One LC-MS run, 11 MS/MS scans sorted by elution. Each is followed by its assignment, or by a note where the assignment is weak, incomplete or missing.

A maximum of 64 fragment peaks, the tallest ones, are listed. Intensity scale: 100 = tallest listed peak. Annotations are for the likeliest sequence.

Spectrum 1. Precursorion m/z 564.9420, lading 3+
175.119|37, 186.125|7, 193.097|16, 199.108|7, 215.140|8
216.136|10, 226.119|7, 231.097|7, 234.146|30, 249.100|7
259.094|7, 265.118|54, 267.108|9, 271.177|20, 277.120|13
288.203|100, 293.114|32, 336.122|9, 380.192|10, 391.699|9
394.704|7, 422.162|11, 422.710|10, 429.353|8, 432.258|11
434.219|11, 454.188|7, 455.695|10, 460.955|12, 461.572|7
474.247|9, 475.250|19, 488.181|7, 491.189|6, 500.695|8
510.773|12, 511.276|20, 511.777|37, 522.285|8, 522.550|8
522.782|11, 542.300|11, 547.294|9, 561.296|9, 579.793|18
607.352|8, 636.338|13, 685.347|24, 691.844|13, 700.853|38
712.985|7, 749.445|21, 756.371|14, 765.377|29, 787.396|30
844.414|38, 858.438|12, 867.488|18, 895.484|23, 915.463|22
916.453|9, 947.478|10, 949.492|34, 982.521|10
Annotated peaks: 175.119 y1, 265.118 a2, 293.114 b2, 422.162 b3, 422.710 y6^2, 432.258 y3, 522.285 y8^2, 561.296 y4, 579.793 y9^2, 636.338 y10^2, 691.844 y11-18^2, 700.853 y11^2, 756.371 y12-18^2, 765.377 y12^2, 844.414 y6, 915.463 y7
What it could be:
1) YEEIDKAPE[+57.0215]EKER | 60%
2) YEEIDKAPEE[+57.0215]KER | 5%
3) something unlisted | 35%

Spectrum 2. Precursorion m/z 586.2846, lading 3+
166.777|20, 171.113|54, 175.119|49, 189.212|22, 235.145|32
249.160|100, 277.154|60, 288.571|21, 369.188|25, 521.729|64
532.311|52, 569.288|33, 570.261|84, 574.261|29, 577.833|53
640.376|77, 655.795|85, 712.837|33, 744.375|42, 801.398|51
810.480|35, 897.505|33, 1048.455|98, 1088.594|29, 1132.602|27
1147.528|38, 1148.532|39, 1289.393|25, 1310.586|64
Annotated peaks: 171.113 b2, 574.261 y9^2, 655.795 y10^2, 1048.455 y8, 1147.528 y9, 1148.532 y9 iso1, 1310.586 y10
What it could be:
1) VAYIYVDEND[+57.0215]NEKK | 10%
2) VAYIYVD[+57.0215]ENDNEKK | 10%
3) VAYIYVDENDNE[+57.0215]KK | 5%
4) VAYIYVDE[+57.0215]NDNEKK | 5%
5) something unlisted | 70%

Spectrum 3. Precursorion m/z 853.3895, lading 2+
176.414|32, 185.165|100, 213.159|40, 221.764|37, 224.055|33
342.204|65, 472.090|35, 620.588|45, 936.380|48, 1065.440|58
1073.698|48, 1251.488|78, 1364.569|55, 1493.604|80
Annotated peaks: 185.165 a2, 213.159 b2, 342.204 b3, 936.380 y8, 1065.440 y9, 1251.488 y10, 1364.569 y11, 1493.604 y12
What it could be:
1) VIELE[+57.0215]EEERTSDAE | 35%
2) something unlisted | 65%

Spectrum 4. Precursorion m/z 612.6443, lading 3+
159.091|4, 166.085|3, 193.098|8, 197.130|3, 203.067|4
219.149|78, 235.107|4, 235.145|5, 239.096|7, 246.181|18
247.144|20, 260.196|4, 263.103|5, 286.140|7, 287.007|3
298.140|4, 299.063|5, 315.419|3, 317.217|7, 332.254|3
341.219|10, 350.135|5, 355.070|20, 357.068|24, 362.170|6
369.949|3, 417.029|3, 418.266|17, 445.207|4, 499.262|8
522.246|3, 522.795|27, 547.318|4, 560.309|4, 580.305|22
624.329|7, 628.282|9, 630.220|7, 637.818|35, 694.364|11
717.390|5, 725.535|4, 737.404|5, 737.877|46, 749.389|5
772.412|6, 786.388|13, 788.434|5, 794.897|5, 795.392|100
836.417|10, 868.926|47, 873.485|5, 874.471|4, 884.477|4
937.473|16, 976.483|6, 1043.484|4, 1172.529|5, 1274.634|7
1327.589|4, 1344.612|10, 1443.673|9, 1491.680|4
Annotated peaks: 203.067 DS internal, 219.149 a2, 235.107 FD-28 internal, 246.181 y2, 247.144 b2, 263.103 FD internal, 317.217 y3, 350.135 FDS internal, 362.170 b3, 418.266 y4, 522.795 y9^2, 580.305 y10^2, 637.818 y11^2, 694.364 y12^2, 737.877 y13^2, 786.388 y14-18^2, 795.392 y14^2, 868.926 y15^2, 1274.634 y11
What it could be:
1) VFDSLN[+0.9840]DNRNIETAVK | 98%

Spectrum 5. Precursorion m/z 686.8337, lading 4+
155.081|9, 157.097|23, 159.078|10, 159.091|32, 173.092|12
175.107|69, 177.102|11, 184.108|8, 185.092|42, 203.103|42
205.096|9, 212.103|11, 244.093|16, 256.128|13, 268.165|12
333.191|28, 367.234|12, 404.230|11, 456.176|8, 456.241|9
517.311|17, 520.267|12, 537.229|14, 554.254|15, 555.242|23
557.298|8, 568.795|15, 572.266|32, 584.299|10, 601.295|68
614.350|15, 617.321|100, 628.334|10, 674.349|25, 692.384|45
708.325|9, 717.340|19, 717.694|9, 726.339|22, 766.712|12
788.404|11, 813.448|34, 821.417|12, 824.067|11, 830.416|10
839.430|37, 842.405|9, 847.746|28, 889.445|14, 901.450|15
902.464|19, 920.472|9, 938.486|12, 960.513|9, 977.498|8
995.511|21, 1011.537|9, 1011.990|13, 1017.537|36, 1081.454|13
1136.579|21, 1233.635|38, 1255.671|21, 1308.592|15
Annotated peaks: 155.081 TA-18 internal, 159.091 W immonium, 173.092 TA internal, 175.107 a2, 184.108 NP-28 internal, 185.092 b2-18, 203.103 b2, 212.103 NP internal, 244.093 AGD internal, 256.128 b3-18, 333.191 y2, 404.230 y3, 517.311 y4, 520.267 y9^2, 568.795 y10^2, 617.321 y11^2, 674.349 y12^2, 717.694 y19^3, 766.712 y20^3, 824.067 y22^3, 847.746 y23^3, 902.464 y8, 1011.990 y18^2, 1081.454 b10-17, 1136.579 y10, 1233.635 y11
What it could be:
1) TTAGDFKFDDANLNPPHQAADIAWK selected as M+1 | 98%

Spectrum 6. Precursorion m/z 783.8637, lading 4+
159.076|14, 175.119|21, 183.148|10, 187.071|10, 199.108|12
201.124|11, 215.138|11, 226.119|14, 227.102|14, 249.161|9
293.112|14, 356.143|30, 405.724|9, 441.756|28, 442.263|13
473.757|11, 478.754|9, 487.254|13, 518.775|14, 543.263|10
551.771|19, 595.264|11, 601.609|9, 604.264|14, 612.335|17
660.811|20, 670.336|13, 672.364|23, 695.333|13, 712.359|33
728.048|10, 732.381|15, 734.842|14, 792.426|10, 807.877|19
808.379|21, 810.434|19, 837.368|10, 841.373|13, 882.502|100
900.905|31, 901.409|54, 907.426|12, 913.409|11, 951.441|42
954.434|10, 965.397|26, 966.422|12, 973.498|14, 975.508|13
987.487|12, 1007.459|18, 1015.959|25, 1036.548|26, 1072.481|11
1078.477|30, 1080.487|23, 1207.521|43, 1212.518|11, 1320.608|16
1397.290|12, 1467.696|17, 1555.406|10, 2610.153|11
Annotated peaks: 159.076 TG internal, 175.119 y1, 187.071 GE internal, 199.108 PT internal, 227.102 PE internal, 293.112 YE internal, 356.143 PEE internal, 405.724 b7^2, 487.254 b8^2, 543.263 b9-17^2, 551.771 b9^2, 595.264 y9-18^2, 604.264 y9^2, 612.335 b5, 660.811 y10^2, 695.333 b12^2, 792.426 b7-18, 807.877 y12^2, 808.379 y12^2 iso1, 810.434 b7, 900.905 y14^2, 901.409 y14^2 iso1, 951.441 y15^2, 965.397 y7, 973.498 b8, 1007.459 y16-17^2, 1015.959 y16^2, 1078.477 y8, 1080.487 y17^2, 1207.521 y9, 1212.518 y19^2, 1320.608 y10, 1467.696 y11
What it could be:
1) KKPEEPTYEETGEFFIEIE[+14.0157]DEDC[+57.0215]KR | 20%
2) KKPEEPTYEETGEFFIEIEDE[+14.0157]DC[+57.0215]KR | 20%
3) KKPEEPTYEETGEFFIEIED[+14.0157]EDC[+57.0215]KR | 20%
4) KKPEEPTYEETGEFFIEIEDED[+14.0157]C[+57.0215]KR | 20%
5) something unlisted | 20%

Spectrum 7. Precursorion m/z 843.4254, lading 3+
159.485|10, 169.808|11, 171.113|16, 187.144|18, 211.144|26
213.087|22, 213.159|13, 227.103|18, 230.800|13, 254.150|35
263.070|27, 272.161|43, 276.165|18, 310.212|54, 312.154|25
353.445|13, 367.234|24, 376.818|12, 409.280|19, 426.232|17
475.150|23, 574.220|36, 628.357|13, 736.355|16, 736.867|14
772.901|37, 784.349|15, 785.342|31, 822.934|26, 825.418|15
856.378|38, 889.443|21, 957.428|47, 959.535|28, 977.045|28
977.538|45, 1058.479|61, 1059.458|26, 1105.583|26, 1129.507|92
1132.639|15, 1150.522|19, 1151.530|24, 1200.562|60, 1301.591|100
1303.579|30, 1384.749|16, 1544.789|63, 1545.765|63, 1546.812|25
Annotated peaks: 263.070 b2, 475.150 b4, 574.220 b5, 784.349 b7, 822.934 y14^2, 977.538 y17^2, 1105.583 y9, 1545.765 y13
What it could be:
1) M[+15.9949]DPDVPLVVPEVN[+0.9840]PEDVKDFKK selected as M+1 | 45%
2) M[+15.9949]DPDVPLVVPEVNPEDVKDFKK selected as M+2 | 25%
3) something unlisted | 30%

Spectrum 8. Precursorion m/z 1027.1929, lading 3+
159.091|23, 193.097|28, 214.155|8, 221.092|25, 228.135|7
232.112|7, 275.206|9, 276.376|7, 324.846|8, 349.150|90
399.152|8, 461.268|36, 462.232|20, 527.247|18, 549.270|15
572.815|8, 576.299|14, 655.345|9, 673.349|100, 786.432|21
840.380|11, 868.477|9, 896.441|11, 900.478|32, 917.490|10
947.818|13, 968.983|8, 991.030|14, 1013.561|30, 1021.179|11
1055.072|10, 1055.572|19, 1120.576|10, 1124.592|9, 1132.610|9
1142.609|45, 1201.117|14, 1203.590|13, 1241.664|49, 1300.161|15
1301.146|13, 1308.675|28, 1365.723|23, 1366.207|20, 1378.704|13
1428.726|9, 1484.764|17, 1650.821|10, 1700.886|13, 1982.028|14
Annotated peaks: 159.091 W immonium, 193.097 a2, 221.092 b2, 228.135 LN internal, 275.206 y2, 349.150 b3, 399.152 PN[+0.9840]GE internal, 461.268 y4, 462.232 b4, 527.247 PN[+0.9840]GEK internal, 549.270 b5, 576.299 y5, 655.345 y6-18, 673.349 y6, 786.432 y7, 840.380 b7, 900.478 y8, 991.030 y18^2, 1013.561 y9, 1055.072 y19^2, 1055.572 y19^2 iso1, 1124.592 y10-18, 1142.609 y10, 1201.117 y21^2, 1241.664 y11, 1300.161 b23-18^2, 1308.675 y23^2, 1378.704 b12, 1484.764 y13, 1650.821 b15
What it could be:
1) GYQISQYEKPLATNGWVELNLPN[+0.9840]GEKK selected as M+2 | 85%
2) something unlisted | 15%

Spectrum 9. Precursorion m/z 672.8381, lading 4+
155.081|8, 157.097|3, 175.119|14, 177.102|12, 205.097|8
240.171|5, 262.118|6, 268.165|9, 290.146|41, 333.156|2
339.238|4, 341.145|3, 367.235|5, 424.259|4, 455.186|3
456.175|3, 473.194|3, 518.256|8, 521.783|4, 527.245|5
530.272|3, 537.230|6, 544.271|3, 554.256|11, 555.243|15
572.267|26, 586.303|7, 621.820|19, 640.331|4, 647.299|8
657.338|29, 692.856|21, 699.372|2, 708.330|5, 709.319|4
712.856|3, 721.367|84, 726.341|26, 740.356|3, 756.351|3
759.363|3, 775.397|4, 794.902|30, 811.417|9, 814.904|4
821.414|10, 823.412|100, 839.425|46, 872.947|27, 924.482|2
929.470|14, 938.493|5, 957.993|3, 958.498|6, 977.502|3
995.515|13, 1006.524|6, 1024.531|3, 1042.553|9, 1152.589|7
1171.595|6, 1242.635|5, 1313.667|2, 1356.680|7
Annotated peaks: -
What it could be: no peptide assigned

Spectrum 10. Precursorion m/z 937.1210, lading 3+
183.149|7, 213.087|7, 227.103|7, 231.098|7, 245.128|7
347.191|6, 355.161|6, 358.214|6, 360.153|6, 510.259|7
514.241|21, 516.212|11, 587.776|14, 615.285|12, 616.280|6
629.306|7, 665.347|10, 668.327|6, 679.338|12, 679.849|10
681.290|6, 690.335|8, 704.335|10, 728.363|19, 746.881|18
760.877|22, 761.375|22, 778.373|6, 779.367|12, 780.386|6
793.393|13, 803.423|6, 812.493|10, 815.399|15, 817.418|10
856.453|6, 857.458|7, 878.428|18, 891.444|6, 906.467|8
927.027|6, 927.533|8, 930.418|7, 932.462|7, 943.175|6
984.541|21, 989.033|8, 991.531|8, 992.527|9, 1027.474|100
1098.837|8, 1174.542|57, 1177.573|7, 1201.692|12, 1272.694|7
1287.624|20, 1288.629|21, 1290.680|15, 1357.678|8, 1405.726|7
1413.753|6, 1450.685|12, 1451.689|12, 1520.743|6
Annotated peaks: 183.149 a2, 213.087 PD internal, 227.103 PE internal, 245.128 FP internal, 347.191 y3, 355.161 PEGA internal, 358.214 IFP internal, 360.153 FPD internal, 510.259 y4, 514.241 y9^2, 516.212 PGM[+15.9949]DV internal, 587.776 y10^2, 615.285 PGM[+15.9949]DVV internal, 629.306 b6, 668.327 y6, 679.338 b13^2, 681.290 PDFSAY internal, 728.363 b7, 760.877 b14^2, 761.375 b14^2 iso1, 815.399 y7, 817.418 b15^2, 856.453 b8, 857.458 b8 iso1, 930.418 y8, 1027.474 y9, 1174.542 y10, 1287.624 y11, 1288.629 y11 iso1, 1357.678 b13, 1450.685 y12, 1451.689 y12 iso1, 1520.743 b14
What it could be:
1) IPGM[+15.9949]DVVKPEGAFYIFPDFSAYAEK selected as M+2 | 90%

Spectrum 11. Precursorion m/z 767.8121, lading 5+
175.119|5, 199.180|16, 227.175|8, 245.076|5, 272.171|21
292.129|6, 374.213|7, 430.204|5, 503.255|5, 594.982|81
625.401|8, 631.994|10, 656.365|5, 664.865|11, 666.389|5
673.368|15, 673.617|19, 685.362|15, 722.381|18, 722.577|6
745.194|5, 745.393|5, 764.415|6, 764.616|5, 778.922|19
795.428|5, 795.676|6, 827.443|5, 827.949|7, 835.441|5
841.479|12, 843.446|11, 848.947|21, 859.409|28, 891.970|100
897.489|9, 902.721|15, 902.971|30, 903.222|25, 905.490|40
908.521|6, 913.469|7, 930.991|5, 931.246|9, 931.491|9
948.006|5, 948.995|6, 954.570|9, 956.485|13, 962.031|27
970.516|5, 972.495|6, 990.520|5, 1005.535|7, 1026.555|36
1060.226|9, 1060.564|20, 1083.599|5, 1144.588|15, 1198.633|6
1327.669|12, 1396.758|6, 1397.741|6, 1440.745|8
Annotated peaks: 175.119 y1, 199.180 a2, 227.175 b2, 245.076 DE internal, 374.213 y4, 503.255 y5, 594.982 y16^3, 656.365 b6, 664.865 y12^2, 722.381 y13^2, 778.922 y14^2, 843.446 y15^2, 848.947 b15^2, 891.970 y16^2, 897.489 y24^3, 905.490 b16^2, 956.485 y17^2, 962.031 b17^2, 1026.555 b18^2, 1060.226 y28^3, 1060.564 y19-18^2, 1144.588 b10, 1396.758 b12-17
What it could be:
1) ILGDEKPIYDIRPADLLEPELDKIRDEAIEAGAR selected as M+1 | 90%

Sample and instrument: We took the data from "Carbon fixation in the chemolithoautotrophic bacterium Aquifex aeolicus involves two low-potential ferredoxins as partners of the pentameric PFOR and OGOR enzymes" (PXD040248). Species of origin: Aquifex aeolicus. Recorded for this sample: strain: VF5; material: cells; medium: SME mineral medium with H2/CO2 and thiosulfate; time: late exponential phase; extract: soluble fraction. Digestion was done with trypsin. Mass spectrometer Q Exactive, fragmentation HCD.